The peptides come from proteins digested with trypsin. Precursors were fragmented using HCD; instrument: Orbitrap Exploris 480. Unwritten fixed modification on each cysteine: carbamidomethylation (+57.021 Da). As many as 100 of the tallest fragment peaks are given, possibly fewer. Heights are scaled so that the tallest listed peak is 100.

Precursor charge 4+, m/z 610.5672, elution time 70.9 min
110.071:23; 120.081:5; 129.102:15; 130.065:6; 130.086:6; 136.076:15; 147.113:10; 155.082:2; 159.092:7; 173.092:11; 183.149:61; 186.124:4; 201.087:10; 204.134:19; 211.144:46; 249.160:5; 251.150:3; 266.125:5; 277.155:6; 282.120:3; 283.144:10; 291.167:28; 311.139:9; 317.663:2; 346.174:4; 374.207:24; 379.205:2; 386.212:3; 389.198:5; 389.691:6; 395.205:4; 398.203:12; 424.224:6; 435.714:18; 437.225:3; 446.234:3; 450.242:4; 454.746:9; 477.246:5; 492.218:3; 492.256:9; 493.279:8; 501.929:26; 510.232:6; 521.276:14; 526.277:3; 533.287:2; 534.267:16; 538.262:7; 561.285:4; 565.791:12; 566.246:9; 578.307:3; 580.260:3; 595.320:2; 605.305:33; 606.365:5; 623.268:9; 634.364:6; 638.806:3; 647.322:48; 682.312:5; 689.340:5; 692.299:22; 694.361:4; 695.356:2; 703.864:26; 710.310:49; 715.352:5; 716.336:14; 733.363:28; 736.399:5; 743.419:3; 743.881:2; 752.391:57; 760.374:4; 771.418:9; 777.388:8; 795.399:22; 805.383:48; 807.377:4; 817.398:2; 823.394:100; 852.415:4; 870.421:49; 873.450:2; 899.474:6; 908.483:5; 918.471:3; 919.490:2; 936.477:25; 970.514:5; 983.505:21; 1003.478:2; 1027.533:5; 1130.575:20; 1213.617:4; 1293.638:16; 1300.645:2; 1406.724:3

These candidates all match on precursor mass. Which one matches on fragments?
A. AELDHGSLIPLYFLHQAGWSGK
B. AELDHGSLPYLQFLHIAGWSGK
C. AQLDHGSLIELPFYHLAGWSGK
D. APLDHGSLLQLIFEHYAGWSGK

A fits best.

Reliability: firm, 99%
What each peak is:
- 110.071: H immonium
- 120.081: F immonium
- 129.102: y1-H2O
- 130.086: y1-NH3
- 136.076: Y immonium
- 147.113: y1
- 159.092: W immonium
- 173.092: a2
- 183.149: IP-CO internal
- 186.124: y2-H2O
- 201.087: b2
- 204.134: y2
- 211.144: IP internal
- 249.160: LY-CO internal
- 251.150: LH internal
- 266.125: HQ internal
- 277.155: LY internal
- 282.120: HGS internal
- 283.144: YF-CO internal
- 291.167: y3
- 311.139: YF internal
- 374.207: PLY internal
- 379.205: LHQ internal
- 395.205: HGSL internal
- 424.224: LYF internal
- 435.714: y8^2
- 450.242: LHQA internal
- 477.246: y4
- 492.256: y9^2
- 501.929: y13^3
- 521.276: PLYF internal
- 526.277: FLHQ internal
- 534.267: y5
- 561.285: YFLH internal
- 565.791: y10^2
- 605.305: y6
- 634.364: PLYFL internal
- 638.806: y11-NH3^2
- 647.322: y11^2
- 682.312: a7
- 692.299: b7-H2O
- 695.356: y12-NH3^2
- 703.864: y12^2
- 710.310: b7
- 715.352: y7-H2O
- 716.336: y7-NH3
- 733.363: y7
- 743.881: y13-NH3^2
- 752.391: y13^2
- 771.418: PLYFLH internal
- 795.399: a8
- 805.383: b8-H2O
- 823.394: b8
- 852.415: y8-H2O
- 870.421: y8
- 908.483: a9
- 918.471: b9-H2O
- 936.477: b9
- 983.505: y9
- 1130.575: y10
- 1293.638: y11
- 1406.724: y12